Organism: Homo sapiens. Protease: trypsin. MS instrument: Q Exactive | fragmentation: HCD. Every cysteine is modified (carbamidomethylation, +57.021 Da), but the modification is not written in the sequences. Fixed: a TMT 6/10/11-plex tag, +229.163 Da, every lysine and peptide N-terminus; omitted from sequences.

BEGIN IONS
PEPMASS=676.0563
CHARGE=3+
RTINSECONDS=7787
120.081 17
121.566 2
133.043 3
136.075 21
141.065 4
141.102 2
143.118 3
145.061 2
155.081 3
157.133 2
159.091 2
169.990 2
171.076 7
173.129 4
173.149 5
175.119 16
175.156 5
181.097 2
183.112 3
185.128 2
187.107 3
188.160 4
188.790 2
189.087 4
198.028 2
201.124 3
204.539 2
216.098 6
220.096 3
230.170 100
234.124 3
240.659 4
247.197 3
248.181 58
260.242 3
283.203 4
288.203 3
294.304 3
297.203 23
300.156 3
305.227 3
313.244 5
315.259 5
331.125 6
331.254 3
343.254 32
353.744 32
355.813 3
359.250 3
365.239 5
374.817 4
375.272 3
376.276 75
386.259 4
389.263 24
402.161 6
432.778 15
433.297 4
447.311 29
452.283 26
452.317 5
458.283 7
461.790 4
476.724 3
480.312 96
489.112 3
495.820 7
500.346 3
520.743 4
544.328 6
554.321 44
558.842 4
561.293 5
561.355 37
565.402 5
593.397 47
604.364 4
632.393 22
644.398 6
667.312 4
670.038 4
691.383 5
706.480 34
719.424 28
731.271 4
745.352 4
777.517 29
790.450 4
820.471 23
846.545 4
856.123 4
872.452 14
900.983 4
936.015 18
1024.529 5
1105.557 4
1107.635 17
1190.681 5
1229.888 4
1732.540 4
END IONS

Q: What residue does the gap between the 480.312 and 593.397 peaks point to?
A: Observed 113.085, residue mass 113.084, matched to leucine or isoleucine (L/I).

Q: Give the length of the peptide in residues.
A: 16 residues long.

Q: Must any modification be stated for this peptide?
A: No modification to report.

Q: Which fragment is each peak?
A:
376.276  y1
447.311  y2
561.355  y3
632.393  y4
719.424  y5
820.471  y6
343.254  b1
480.312  b2
240.659  b2++
593.397  b3
297.203  b3++
706.480  b4
353.744  b4++
777.517  b5
389.263  b5++
432.778  b6++
1107.635  b9
554.321  b9++
359.250  y1-NH3
544.328  y3-NH3
846.545  b6-H2O
452.283  b7-H2O++
315.259  a1
452.317  a2
565.402  a3
145.061  SG internal
157.133  LA-CO internal
171.076  TS-H2O internal
173.129  VT-CO internal
183.112  VT-H2O internal
185.128  LA internal
189.087  TS internal
201.124  VT internal
216.098  ASG internal
331.125  SGAD internal
230.170  whole tag

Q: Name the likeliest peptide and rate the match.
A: LHILASGADVTSANAK
ID confidence: 90%